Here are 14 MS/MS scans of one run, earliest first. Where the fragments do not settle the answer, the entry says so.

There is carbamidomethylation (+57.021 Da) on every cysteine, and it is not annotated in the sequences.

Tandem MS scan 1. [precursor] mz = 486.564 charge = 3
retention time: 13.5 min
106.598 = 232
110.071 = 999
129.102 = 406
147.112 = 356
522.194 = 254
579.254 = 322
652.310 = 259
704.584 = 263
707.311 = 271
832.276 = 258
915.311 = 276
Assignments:
- y1, 147.11
- y5, 579.25
- y6, 707.31
- b6, 652.31
- y1-H2O, 129.10
- b5-NH3, 522.19
- immonium H, 110.07
Possible peptides:
- QHSDALVQSQGCK (prob. 0.90)
Modifications: only the fixed ones
Protein: Uncharacterized HTH-type transcriptional regulator YdcI (ydcI, P77171)

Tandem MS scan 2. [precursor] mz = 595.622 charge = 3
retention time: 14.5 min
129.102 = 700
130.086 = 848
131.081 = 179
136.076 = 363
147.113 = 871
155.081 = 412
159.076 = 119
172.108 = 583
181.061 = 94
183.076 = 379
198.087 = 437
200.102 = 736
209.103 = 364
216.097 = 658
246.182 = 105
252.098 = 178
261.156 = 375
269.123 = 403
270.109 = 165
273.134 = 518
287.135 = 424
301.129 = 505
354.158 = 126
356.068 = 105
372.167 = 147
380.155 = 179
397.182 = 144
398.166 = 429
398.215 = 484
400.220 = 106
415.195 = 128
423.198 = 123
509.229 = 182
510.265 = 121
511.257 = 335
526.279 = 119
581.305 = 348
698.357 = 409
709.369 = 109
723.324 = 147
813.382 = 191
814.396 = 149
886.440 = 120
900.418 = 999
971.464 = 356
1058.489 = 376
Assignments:
- y1, 147.11
- y3, 261.16
- y3 2+, 131.08
- y4, 398.22
- y5, 526.28
- y7, 698.36
- y8, 813.38
- y9, 900.42
- y10, 971.46
- y11, 1058.49
- b2, 200.10
- b3, 287.14
- b4, 415.20
- b8, 814.40
- y1-H2O, 129.10
- y1-NH3, 130.09
- b2-NH3, 183.08
- b3-H2O, 269.12
- b3-NH3, 270.11
- b4-H2O, 397.18
- b4-NH3, 398.17
- b5-H2O, 510.27
- b5-NH3, 511.26
- b6-H2O, 581.31
- b7-H2O, 709.37
- a2, 172.11
- int(AS), 159.08
- int(SQ-H2O), 198.09
- int(SQ), 216.10
- int(ASQL), 400.22
Possible peptides:
- QASQLAQSASDTAQHGGK (prob. 0.99)
Modifications: none
Protein: Methyl-accepting chemotaxis protein II (tar, P07017)

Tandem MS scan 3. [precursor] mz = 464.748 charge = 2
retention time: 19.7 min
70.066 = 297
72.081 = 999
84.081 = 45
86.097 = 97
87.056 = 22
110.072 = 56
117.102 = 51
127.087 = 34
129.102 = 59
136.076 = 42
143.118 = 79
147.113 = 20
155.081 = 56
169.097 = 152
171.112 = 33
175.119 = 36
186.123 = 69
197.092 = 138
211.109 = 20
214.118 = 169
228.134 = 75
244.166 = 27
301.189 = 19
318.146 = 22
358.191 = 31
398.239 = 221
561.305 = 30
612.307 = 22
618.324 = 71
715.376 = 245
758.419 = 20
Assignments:
- y1, 147.11
- y2, 244.17
- y3, 301.19
- y4, 398.24
- y5, 561.31
- y6, 618.32
- y7, 715.38
- y7 2+, 358.19
- b2, 214.12
- y1-H2O, 129.10
- b2-NH3, 197.09
- a2, 186.12
- int(PG-CO), 127.09
- int(PG), 155.08
- int(PGY), 318.15
- immonium P, 70.07
- immonium V, 72.08
- immonium K-NH3, 84.08
- immonium N, 87.06
- immonium Y, 136.08
Possible peptides:
- VNPGYPGPK (prob. 0.99)
Modifications: none
Protein: Anaerobic glycerol-3-phosphate dehydrogenase subunit C (glpC, P0A997)

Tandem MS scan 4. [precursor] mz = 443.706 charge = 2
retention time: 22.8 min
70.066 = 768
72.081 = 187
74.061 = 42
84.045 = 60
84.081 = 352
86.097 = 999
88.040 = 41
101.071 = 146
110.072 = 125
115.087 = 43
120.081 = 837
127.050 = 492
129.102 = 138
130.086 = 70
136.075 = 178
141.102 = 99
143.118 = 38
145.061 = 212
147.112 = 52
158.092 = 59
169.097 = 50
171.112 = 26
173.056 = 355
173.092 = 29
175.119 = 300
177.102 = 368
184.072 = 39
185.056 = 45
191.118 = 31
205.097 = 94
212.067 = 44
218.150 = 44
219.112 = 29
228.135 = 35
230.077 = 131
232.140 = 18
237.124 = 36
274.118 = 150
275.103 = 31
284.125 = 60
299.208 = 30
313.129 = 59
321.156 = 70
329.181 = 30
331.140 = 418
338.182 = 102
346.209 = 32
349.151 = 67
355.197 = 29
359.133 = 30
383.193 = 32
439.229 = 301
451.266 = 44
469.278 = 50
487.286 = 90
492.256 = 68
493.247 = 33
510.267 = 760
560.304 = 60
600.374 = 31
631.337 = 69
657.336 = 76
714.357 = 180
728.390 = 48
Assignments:
- y1, 175.12
- y2, 232.14
- b2, 145.06
- y1-NH3, 158.09
- b2-H2O, 127.05
- b3-H2O, 274.12
- immonium E-H2O, 84.05
- immonium F, 120.08
Possible peptides:
- GSFEFSGR (prob. 0.80)
- other (prob. 0.20)

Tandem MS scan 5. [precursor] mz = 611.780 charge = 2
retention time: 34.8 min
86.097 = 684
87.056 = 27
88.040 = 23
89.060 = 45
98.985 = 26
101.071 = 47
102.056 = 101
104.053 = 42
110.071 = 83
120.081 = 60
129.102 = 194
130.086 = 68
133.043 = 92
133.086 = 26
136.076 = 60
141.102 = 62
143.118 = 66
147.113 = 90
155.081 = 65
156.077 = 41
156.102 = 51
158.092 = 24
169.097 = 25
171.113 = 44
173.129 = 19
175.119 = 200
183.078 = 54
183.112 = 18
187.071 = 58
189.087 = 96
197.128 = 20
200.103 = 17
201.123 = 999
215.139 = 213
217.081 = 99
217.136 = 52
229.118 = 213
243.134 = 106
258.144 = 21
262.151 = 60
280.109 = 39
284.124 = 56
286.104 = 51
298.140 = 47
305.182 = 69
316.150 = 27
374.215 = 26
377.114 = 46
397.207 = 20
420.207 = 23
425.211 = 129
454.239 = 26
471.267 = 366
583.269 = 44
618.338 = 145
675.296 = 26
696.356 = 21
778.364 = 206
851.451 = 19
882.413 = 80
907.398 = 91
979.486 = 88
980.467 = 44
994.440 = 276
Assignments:
- y1, 175.12
- y3, 374.22
- y4, 471.27
- y5, 618.34
- y6, 778.36
- y8, 994.44
- b2, 229.12
- b3, 316.15
- y1-NH3, 158.09
- y4-NH3, 454.24
- b3-H2O, 298.14
- a1, 88.04
- a2, 201.12
- int(PA-CO), 141.10
- int(PA), 169.10
- int(SE-CO), 189.09
- int(AQ), 200.10
- int(SE), 217.08
- int(SEC), 377.11
- immonium L/I, 86.10
- immonium Q, 101.07
- immonium E, 102.06
- immonium F, 120.08
- immonium C(cam), 133.04
Possible peptides:
- DISECFPAQR (prob. 0.99)
Modifications: only the fixed ones
Protein: DNA-cytosine methyltransferase (dcm, P0AEE0)

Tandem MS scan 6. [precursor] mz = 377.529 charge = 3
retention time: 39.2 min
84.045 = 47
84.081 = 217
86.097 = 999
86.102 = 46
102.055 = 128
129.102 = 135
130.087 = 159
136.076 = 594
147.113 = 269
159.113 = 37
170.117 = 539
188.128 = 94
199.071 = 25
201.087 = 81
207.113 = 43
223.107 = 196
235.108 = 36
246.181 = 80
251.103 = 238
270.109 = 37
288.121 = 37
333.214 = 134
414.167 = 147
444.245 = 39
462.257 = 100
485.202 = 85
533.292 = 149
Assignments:
- y1, 147.11
- y2, 246.18
- y3, 333.21
- y4, 462.26
- y5, 533.29
- b2, 251.10
- b3, 414.17
- b4, 485.20
- y1-H2O, 129.10
- y1-NH3, 130.09
- y4-H2O, 444.25
- a2, 223.11
- int(AE), 201.09
- int(YA-CO), 207.11
- int(YA), 235.11
- int(AES-H2O), 270.11
- int(AES), 288.12
- immonium E-H2O, 84.05
- immonium K-NH3, 84.08
- immonium L/I, 86.10
- immonium E, 102.06
- immonium Y, 136.08
Possible peptides:
- SYYALAESVK (prob. 0.99)
Modifications: none
Protein: Tryptophanase (tnaA, Q8XB34)

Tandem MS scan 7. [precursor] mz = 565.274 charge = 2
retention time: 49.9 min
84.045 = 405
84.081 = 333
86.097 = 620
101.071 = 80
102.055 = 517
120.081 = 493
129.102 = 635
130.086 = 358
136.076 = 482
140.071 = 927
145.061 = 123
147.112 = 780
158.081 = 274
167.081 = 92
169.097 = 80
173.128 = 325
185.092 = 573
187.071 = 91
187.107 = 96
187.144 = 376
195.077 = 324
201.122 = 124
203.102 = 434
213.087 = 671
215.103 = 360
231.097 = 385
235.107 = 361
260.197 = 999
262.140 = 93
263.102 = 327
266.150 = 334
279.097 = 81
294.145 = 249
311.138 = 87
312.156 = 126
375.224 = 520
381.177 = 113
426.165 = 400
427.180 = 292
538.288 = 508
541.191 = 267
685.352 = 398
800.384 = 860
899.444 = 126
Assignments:
- y1, 147.11
- y2, 260.20
- y3, 375.22
- y4, 538.29
- y5, 685.35
- y6, 800.38
- y7, 899.44
- b2, 231.10
- y1-H2O, 129.10
- y1-NH3, 130.09
- b2-H2O, 213.09
- b3-H2O, 312.16
- b4-H2O, 427.18
- a1, 102.06
- a2, 203.10
- int(TV-CO), 173.13
- int(VD-CO), 187.11
- int(TV), 201.12
- int(VD), 215.10
- int(DF-CO), 235.11
- int(DF), 263.10
- int(YD), 279.10
- int(FY), 311.14
- int(DFY), 426.17
- int(DFYD), 541.19
- immonium E-H2O, 84.05
- immonium K-NH3, 84.08
- immonium L/I, 86.10
- immonium F, 120.08
- immonium Y, 136.08
Possible peptides:
- ETVDFYDLK (prob. 0.99)
Modifications: none
Protein: Phenylalanine--tRNA ligase beta subunit (pheT, Q8XE32)

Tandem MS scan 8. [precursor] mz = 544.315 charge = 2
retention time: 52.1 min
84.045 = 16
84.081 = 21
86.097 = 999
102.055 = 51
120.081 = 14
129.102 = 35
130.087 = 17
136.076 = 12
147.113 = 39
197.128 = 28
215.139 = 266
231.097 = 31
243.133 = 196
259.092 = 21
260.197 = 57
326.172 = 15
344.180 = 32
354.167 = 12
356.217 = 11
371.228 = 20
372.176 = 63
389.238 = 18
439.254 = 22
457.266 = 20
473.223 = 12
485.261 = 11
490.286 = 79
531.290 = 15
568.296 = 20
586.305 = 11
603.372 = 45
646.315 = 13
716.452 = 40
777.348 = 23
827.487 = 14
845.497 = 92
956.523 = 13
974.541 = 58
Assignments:
- y1, 147.11
- y2, 260.20
- y3, 389.24
- y4, 490.29
- y5, 603.37
- y6, 716.45
- y7, 845.50
- y8, 974.54
- b2, 243.13
- b3, 372.18
- b4, 485.26
- y1-H2O, 129.10
- y1-NH3, 130.09
- y3-H2O, 371.23
- y7-H2O, 827.49
- y8-H2O, 956.52
- b3-H2O, 354.17
- a2, 215.14
- a3, 344.18
- a4, 457.27
- int(TE), 231.10
- int(EE), 259.09
- int(ELI), 356.22
- immonium E-H2O, 84.05
- immonium K-NH3, 84.08
- immonium L/I, 86.10
- immonium E, 102.06
Possible peptides:
- IEELITELK (prob. 0.99)
Modifications: none
Protein: Phosphate import ATP-binding protein PstB (pstB, P0AAH2)

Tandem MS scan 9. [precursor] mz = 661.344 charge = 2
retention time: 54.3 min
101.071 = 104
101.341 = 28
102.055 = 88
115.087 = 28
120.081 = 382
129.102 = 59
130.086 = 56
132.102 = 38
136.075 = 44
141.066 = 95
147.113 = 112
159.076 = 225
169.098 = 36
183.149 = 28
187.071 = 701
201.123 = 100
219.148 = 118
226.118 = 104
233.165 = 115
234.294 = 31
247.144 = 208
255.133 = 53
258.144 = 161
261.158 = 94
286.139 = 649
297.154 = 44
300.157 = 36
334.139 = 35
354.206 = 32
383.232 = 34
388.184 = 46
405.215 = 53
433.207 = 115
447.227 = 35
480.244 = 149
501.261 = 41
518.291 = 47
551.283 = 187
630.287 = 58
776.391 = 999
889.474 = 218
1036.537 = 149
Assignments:
- y1, 147.11
- y4, 480.24
- y5, 551.28
- y7, 776.39
- y8, 889.47
- y9, 1036.54
- b2, 187.07
- b3, 286.14
- b4, 433.21
- y1-H2O, 129.10
- y1-NH3, 130.09
- y3-H2O, 405.22
- a2, 159.08
- a3, 258.14
- int(VF-CO), 219.15
- int(PQ), 226.12
- int(FL-CO), 233.17
- int(VF), 247.14
- int(FL), 261.16
- int(PQA), 297.15
- int(GFE), 334.14
- int(PQAGFE), 630.29
- immonium Q, 101.07
- immonium E, 102.06
- immonium F, 120.08
Possible peptides:
- GEVFLPQAGFEK (prob. 0.99)
Modifications: none
Protein: DNA ligase (ligA, Q8XBL5)

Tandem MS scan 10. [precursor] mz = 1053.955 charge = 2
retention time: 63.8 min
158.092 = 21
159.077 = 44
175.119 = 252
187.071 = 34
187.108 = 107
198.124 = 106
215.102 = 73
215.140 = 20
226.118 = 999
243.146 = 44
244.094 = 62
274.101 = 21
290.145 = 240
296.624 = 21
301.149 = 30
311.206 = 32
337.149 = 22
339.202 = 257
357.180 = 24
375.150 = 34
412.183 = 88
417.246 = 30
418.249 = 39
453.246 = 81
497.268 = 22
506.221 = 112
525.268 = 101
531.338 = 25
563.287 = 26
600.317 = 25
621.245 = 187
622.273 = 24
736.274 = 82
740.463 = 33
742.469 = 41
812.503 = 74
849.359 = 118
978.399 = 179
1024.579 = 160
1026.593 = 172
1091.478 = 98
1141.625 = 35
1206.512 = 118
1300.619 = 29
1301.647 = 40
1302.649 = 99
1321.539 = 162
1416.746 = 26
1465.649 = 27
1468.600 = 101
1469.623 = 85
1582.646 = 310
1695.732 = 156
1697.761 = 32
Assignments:
- y1, 175.12
- y2, 290.15
- y4, 506.22
- y5, 621.25
- y6, 736.27
- y7, 849.36
- y8, 978.40
- y9, 1091.48
- y10, 1206.51
- y11, 1321.54
- y12, 1468.60
- y13, 1582.65
- y14, 1695.73
- b2, 187.07
- b4, 412.18
- b5, 525.27
- y1-NH3, 158.09
- a2, 159.08
- a5, 497.27
- int(PQ-CO), 198.12
- int(PQ), 226.12
- int(PQI), 339.20
- int(PQIN), 453.25
- int(PQINF), 600.32
Possible peptides:
- GEPQINFDDIELDDTDDR (prob. 0.99)
Modifications: none
Protein: Cell division protein DamX (damX, Q8X826)

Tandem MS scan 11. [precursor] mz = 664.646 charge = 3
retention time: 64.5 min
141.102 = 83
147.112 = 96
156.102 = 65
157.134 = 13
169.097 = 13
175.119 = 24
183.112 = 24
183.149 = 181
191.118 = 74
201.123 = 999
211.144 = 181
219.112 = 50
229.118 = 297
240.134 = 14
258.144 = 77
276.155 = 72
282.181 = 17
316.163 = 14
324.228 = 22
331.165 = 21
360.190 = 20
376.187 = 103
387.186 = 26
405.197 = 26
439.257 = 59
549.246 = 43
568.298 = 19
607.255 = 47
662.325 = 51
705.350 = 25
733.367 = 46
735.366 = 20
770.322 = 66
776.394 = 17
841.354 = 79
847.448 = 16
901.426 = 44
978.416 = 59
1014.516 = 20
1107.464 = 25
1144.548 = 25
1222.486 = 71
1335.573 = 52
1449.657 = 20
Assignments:
- y1, 147.11
- y2, 276.16
- y3, 405.20
- y5, 607.26
- y6, 770.32
- y7, 841.35
- y8, 978.42
- y9, 1107.46
- y10, 1222.49
- y11, 1335.57
- b2, 229.12
- b3, 376.19
- b9, 1014.52
- y2-H2O, 258.14
- y3-H2O, 387.19
- a2, 201.12
- int(AP-CO), 141.10
- int(AP), 169.10
- int(PL-CO), 183.15
- int(FA-CO), 191.12
- int(PL), 211.14
- int(FA), 219.11
- int(APL), 282.18
- int(FAP), 316.16
- int(PLI), 324.23
- int(PLID), 439.26
- int(PLIDE), 568.30
Possible peptides:
- DIFAPLIDEHAYSDEEK (prob. 0.99)
Modifications: none
Protein: 5'-deoxynucleotidase YfbR (yfbR, Q8XCV3)

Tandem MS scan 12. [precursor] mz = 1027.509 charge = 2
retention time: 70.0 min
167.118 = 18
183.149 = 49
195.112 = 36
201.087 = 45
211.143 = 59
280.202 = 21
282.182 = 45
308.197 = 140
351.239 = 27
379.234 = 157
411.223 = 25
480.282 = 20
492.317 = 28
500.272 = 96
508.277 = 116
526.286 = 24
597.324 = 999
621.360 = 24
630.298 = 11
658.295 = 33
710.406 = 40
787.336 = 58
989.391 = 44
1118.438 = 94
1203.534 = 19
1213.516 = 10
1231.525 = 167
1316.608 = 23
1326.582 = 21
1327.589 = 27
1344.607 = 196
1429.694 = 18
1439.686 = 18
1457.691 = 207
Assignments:
- y5, 500.27
- y6, 597.32
- y7, 710.41
- b5, 658.30
- b6, 787.34
- b8, 989.39
- b9, 1118.44
- b10, 1231.53
- b11, 1344.61
- b12, 1457.69
- y2-H2O, 201.09
- b10-H2O, 1213.52
- b11-NH3, 1327.59
- b12-H2O, 1439.69
- a5, 630.30
- a10, 1203.53
- a11, 1316.61
- a12, 1429.69
- int(PP-CO), 167.12
- int(LP-CO), 183.15
- int(PP), 195.11
- int(LP), 211.14
- int(PLA), 282.18
- int(LPP), 308.20
- int(PPLA), 379.23
- int(PLAE), 411.22
- int(PPLAE), 508.28
Possible peptides:
- YTQQHESDELILPPLAEA (prob. 0.90)
Modifications: none
Protein: Pyridoxine/pyridoxal/pyridoxamine kinase (pdxK, Q8XBL0)

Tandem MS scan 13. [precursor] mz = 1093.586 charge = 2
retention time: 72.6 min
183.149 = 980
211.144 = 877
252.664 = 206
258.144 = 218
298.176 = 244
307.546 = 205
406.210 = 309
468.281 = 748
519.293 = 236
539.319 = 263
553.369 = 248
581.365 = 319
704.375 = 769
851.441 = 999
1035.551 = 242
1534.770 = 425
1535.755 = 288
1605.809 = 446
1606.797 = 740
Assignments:
- y3, 406.21
- y4, 519.29
- y6, 704.38
- y7, 851.44
- y9, 1035.55
- y14, 1534.77
- y15, 1605.81
- b2, 211.14
- b5, 468.28
- b6, 581.37
- a2, 183.15
- a6, 553.37
- int(ISG), 258.14
- int(PIS), 298.18
- int(PISGIA), 539.32
Possible peptides:
- IPISGIAGDQQAALFGQLCVK (prob. 0.90)
Modifications: only the fixed ones
Protein: Glycerol kinase (glpK, P0A6F4)

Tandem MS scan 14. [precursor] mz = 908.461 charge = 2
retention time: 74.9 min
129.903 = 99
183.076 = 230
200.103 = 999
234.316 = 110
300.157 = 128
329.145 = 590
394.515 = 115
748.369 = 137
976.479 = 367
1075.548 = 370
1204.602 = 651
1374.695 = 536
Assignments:
- y6, 748.37
- y8, 976.48
- y9, 1075.55
- y10, 1204.60
- y12, 1374.70
- b2, 200.10
- b3, 329.15
- b2-NH3, 183.08
- int(ELG), 300.16
Possible peptides:
- AQELGIEVIDEAEMLR (prob. 0.90)
Modifications: none
Protein: DNA ligase (ligA, Q8XBL5)

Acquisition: The sample was prepared from Escherichia coli. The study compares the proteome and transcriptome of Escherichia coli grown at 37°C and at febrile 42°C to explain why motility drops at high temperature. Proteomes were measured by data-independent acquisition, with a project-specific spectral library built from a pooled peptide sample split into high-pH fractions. SLS lysis with heat and sonication, reduction, alkylation, trypsin digestion, C18 cleanup; pooled peptides split into 6 high-pH fractions for library; nanoLC C18 on Q Exactive Plus, DDA top10 for library, DIA 19 windows for samples. Sample details: run type: fraction series; material: cells; pool: peptides of all growth temperatures (37°C and 42°C); extract: high pH reversed-phase peptide fraction. The peptides come from proteins digested with trypsin.